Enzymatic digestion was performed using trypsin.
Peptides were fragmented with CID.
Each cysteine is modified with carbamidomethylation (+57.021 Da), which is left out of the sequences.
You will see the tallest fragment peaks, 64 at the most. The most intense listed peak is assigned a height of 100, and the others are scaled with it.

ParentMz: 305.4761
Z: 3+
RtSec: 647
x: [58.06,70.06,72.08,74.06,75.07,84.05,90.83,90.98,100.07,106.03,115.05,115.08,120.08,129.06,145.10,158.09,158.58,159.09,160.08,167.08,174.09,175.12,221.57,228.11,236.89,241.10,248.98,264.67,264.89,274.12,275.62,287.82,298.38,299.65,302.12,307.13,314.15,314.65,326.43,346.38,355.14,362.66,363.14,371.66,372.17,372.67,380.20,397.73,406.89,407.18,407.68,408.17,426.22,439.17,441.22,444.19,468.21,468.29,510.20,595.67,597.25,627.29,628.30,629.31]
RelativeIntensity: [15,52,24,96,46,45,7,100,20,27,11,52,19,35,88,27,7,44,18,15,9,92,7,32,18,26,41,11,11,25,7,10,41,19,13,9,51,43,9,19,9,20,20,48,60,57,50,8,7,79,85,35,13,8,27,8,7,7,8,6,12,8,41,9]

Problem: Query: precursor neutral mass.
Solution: The expression (m/z − 1.00728) × 3 evaluates to 913.406 Da.

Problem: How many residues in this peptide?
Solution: 7 amino acid residues.

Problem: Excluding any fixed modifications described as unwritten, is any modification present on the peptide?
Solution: None.

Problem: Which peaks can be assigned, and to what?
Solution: 74.06 (a1), 175.12 (y1), 145.10 (a2), 407.18 (y6^2), 314.15 (y4^2), 371.66 (y5^2), 84.05 (E-H2O immonium), 159.09 (W immonium), 158.09 (y1-NH3), 441.22 (y3), 362.66 (y5-H2O^2), 510.20 (internal-ADWH), 627.29 (y4), 439.17 (internal-DWH)

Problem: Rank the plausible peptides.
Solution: TADWHER
Estimated confidence: 0.98
Alternative assignments: none

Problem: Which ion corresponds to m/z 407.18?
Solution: m/z 407.18 is labelled y6^2, which refers to the last 6 residues (ADWHER), charge 2+.

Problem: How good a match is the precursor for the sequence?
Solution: We calculate m/z 305.4754, so the error is +2.4 ppm.